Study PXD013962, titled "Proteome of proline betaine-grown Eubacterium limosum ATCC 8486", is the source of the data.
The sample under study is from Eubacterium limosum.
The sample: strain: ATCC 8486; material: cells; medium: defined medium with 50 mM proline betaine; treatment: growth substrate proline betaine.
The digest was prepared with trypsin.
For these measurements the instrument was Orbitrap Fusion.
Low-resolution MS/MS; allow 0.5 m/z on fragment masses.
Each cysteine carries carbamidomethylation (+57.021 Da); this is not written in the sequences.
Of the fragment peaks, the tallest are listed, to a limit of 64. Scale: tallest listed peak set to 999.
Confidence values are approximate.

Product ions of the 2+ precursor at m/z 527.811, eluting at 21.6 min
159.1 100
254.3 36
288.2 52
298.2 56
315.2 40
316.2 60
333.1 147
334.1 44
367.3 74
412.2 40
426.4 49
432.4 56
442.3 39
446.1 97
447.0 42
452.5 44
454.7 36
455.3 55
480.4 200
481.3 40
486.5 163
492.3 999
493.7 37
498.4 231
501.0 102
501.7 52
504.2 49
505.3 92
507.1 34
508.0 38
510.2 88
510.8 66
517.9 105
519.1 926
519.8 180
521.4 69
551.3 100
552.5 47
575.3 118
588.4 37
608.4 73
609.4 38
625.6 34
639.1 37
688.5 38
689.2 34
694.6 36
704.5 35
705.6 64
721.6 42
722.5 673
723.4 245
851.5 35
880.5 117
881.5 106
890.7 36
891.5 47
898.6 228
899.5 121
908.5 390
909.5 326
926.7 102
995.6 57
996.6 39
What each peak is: 333.1 -> y2; 504.2 -> y4; 575.3 -> y5; 288.2 -> y5^2; 688.5 -> y6; 898.6 -> y8; 254.3 -> b2; 367.3 -> b3; 480.4 -> b4; 551.3 -> b5; 608.4 -> b6; 722.5 -> b7; 908.5 -> b8; 315.2 -> y2-18; 316.2 -> y2-17; 704.5 -> b7-18; 891.5 -> b8-17; 880.5 -> a8 or y8-18; 519.1 -> parent-18^2; 159.1 -> imm. W; 481.3 -> b4 M+1; 552.5 -> b5 M+1; 609.4 -> b6 M+1; 723.4 -> b7 M+1; 899.5 -> y8 M+1
Sequence: RPIIAGNWK
Match confidence: very strong
Alternatives: none
Explained intensity: 51% | Cleavages seen: 8 of 8 | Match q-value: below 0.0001